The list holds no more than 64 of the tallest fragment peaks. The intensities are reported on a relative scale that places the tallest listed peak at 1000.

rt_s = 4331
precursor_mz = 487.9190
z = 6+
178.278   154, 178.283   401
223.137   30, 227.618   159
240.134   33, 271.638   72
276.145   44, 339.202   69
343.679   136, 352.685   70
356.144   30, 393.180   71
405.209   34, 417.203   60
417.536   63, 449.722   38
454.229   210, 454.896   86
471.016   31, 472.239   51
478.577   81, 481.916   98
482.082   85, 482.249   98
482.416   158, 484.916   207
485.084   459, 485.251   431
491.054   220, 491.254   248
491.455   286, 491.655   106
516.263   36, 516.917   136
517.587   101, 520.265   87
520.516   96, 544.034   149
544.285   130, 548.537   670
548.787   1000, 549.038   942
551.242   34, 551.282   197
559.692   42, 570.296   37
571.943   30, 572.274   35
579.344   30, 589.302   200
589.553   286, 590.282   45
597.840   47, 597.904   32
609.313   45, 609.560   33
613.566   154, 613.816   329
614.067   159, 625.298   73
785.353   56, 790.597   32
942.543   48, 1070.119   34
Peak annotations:
- 485.084: prec-NH3⁶⁺
- 485.251: prec-NH3⁶⁺ 13C
- 454.229: b4-H2O
- 484.916: prec-H2O⁶⁺
- 551.282: b5-H2O
- 227.618: b4-H2O²⁺
- 516.917: y14³⁺
- 454.896: y12³⁺
- 478.577: y13³⁺
- 625.298: y11²⁺
- 271.638: y4²⁺
- 393.180: y7²⁺
- 339.202: b3-H2O
- 417.536: y11³⁺ 13C
- 417.203: y11³⁺
- 785.353: y7
- 472.239: b4
- 276.145: b5-H2O²⁺
- 449.722: y8²⁺
- 405.209: y3
- 240.134: b2-H2O
Proposed sequence: EKVDPYLRPLYDALHDVLGADHTER, 90%
Mods: none; Bonds covered: 9 of 24; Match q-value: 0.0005; Protein match: PhoH-like protein (phoH, P46343); Protein positions: 185-209; Protein's organism: Bacillus subtilis; Observed mass: 2921.470 Da

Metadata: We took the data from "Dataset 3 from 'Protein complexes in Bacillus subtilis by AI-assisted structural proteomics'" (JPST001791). The sample was sourced from Bacillus subtilis subsp. subtilis str. 168. Conditions of this sample: strain: 168; material: cells, soluble proteome; treatment: in-cell crosslinking with DSSO; extract: crosslinked peptides enriched by cation exchange and size exclusion chromatography. The peptides result from digestion with trypsin. The data come from Orbitrap Fusion Lumos.